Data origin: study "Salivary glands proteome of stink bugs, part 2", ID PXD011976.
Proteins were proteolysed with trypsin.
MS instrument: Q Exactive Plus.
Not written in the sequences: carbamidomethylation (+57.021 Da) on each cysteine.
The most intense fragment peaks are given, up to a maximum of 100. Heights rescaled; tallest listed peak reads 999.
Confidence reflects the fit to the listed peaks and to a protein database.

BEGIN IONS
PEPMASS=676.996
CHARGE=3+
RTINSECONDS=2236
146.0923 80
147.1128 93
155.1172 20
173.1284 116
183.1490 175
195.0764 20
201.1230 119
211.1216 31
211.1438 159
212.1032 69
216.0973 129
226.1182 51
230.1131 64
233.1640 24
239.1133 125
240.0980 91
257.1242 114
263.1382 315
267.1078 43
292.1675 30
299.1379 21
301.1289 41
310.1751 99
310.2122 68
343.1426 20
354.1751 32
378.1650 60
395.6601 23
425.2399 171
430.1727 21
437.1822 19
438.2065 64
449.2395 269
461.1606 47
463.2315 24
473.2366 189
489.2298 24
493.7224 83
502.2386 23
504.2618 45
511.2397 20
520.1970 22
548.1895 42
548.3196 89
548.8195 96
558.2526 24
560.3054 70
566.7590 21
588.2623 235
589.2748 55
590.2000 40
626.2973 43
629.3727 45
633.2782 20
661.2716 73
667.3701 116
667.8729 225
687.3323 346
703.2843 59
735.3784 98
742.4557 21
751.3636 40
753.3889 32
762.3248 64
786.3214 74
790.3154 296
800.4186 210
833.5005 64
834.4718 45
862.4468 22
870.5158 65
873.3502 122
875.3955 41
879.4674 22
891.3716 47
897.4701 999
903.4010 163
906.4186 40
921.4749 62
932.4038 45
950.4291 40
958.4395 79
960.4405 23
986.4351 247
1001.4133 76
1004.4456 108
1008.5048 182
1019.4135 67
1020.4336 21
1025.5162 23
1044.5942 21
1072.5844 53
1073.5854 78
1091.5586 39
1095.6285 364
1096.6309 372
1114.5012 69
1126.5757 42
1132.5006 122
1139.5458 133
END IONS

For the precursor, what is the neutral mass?
The expression (m/z − 1.00728) × 3 evaluates to 2027.966 Da.

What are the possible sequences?
LSCYHELTQPLVDYYK
Confidence in the match: confident

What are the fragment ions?
147.1128 y1+
173.1284 a2+
183.1490 int. PL-CO
201.1230 b2+
211.1438 int. PL
212.1032 int. TQ-H2O
226.1182 int. QP
230.1131 int. TQ
239.1133 int. HE-CO
267.1078 int. HE
301.1289 int. YH
310.1751 y2+
310.2122 int. PLV
343.1426 b3-H2O+
378.1650 int. VDY
395.6601 b6++
425.2399 int. PLVD
430.1727 int. YHE
449.2395 y7++
461.1606 int. CYH
473.2366 y3+
493.7224 b8-H2O++
504.2618 y8-H2O++
548.1895 int. SCYH
558.2526 b9-NH3++
566.7590 b9++
588.2623 y4+
590.2000 int. CYHE
633.2782 a5+
661.2716 b5+
687.3323 y5+
751.3636 int. PLVDYY
753.3889 y12++
762.3248 a6+
790.3154 b6+
800.4186 y6+
879.4674 y7-H2O+
897.4701 y7+
903.4010 b7+
906.4186 y14-NH3++
958.4395 y15++
986.4351 b8-H2O+
1004.4456 b8+
1008.5048 y8-NH3+
1025.5162 y8+
1114.5012 b9-H2O+
1126.5757 y9+
1132.5006 b9+

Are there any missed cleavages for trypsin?
None.

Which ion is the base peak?
m/z 897.4701 is y7+: the last 7 residues (PLVDYYK), charge 1+.

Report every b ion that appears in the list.
b2, b5, b6, b7, b8 and b9.

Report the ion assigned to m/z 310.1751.
m/z 310.1751 is assigned as y2+, that is, the last 2 residues (YK), charge 1+.